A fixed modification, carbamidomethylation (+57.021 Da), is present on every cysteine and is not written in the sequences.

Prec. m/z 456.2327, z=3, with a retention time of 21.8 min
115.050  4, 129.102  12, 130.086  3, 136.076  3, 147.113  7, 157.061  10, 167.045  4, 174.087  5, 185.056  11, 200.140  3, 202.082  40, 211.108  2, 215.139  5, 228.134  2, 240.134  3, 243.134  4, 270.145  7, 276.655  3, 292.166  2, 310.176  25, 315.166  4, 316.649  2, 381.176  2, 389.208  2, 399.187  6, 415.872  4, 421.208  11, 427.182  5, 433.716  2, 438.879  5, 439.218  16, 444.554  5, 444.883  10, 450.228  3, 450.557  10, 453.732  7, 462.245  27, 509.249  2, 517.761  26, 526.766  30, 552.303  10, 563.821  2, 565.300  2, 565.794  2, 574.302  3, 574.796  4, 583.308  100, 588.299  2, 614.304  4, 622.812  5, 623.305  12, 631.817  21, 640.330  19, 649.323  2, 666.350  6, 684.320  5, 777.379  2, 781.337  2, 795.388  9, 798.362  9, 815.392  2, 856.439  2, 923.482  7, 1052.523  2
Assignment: SNLEKENLEYK (confidence 99%)
Modifications: none
Calculated mass: 1365.6776 Da
Precursor error: -1.0 ppm
Residues the ladder does not order: none
Identified fragments: {"y9++": 583.308, "b2": 202.082, "y8++": 526.766, "y7++": 462.245, "y8-H2O++": 517.761, "y2": 310.176, "y10-NH3++": 631.817, "y10++": 640.330, "y3": 439.218, "y1-H2O": 129.102, "y3-H2O": 421.208, "b2-NH3": 185.056, "y4": 552.303, "precursor-NH3+++": 450.557, "y6": 795.388, "b7-NH3": 798.362, "y7-NH3++": 453.732, "y7": 923.482, "y1": 147.113, "y5": 666.350, "b4-NH3": 427.182, "LE-CO internal": 215.139, "b6-NH3": 684.320, "a2": 174.087, "LE internal": 243.134, "y9-NH3++": 574.796, "b3": 315.166, "precursor-H2O+++": 450.228, "y9-H2O++": 574.302, "y4++": 276.655, "imm Y": 136.076, "NL-CO internal": 200.140, "y1-NH3": 130.086, "y9+++": 389.208, "y6-H2O": 777.379, "y8": 1052.523, "b7": 815.392, "y2-H2O": 292.166, "NL internal": 228.134, "y3-H2O++": 211.108, "y5-NH3": 649.323}

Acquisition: Sample conditions: run type: standard. Peptides were fragmented with HCD. The peptides are synthetic standards.